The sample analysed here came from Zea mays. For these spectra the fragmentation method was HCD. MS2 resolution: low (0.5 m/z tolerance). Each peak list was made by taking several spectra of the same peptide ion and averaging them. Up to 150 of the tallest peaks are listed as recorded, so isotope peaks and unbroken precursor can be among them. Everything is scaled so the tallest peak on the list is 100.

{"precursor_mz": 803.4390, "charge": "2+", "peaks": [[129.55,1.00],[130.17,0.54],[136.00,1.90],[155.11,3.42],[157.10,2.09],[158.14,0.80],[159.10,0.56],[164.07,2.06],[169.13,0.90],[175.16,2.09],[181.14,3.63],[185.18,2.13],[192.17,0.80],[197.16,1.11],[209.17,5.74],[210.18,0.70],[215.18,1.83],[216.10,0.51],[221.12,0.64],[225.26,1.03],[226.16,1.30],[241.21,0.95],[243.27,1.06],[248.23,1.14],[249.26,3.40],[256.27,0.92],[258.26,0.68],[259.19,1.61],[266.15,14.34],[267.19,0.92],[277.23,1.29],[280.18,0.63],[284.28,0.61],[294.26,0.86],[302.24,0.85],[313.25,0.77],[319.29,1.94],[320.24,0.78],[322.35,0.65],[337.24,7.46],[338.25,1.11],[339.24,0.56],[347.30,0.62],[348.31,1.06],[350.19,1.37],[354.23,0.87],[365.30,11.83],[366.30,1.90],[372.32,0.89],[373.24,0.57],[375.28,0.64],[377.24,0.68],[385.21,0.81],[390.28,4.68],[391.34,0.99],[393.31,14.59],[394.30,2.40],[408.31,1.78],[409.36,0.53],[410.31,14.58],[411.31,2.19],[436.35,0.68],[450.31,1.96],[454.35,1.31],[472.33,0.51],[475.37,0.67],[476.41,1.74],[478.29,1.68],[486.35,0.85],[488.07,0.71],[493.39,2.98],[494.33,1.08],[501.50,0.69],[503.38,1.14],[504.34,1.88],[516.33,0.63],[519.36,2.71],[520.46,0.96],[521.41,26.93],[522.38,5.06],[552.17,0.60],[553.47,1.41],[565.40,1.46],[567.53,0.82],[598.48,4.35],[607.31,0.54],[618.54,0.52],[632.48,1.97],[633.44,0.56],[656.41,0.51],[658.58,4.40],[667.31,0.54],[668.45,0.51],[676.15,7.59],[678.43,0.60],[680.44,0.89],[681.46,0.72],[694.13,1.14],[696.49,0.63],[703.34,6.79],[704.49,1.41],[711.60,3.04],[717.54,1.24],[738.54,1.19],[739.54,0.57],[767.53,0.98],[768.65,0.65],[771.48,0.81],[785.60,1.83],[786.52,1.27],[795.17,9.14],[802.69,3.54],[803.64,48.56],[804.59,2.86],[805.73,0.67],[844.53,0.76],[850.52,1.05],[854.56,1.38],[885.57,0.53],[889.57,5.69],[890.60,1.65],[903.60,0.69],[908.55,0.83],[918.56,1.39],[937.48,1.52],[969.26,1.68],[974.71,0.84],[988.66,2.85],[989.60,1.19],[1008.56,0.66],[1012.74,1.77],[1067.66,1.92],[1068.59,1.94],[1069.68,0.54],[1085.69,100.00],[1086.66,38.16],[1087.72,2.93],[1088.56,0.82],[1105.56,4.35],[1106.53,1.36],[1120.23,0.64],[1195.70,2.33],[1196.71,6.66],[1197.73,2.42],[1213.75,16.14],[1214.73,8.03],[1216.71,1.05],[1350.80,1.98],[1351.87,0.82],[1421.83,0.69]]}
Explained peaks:
175.16	y1+
390.28	y4+
519.36	y5+
703.34	y7+
889.57	y9+
988.66	y10+
1085.69	y11+
1213.75	y12+
676.15	y13++
711.60	y14++
185.18	b2+
393.31	b4+
521.41	b5+
1087.72	b11+
1195.70	y12-H2O+
1196.71	y12-NH3+
598.48	y12-H2O++
365.30	a4+
493.39	a5+
391.34	y4+ 13C
394.30	b4+ 13C
520.46	y5+ 13C
522.38	b5+ 13C
704.49	y7+ 13C
890.60	y9+ 13C
989.60	y10+ 13C
1086.66	y11+ 13C
1088.56	b11+ 13C
1197.73	y12-NH3+ 13C
1214.73	y12+ 13C
Best hit: ALAHQPVSVAIEASGR (99%)
Chemical formula: C69H116N22O22
Share of listed intensity explained: 55%
Residues the ladder does not order: A1-L2, S8-V9, A10-I11, A13-G15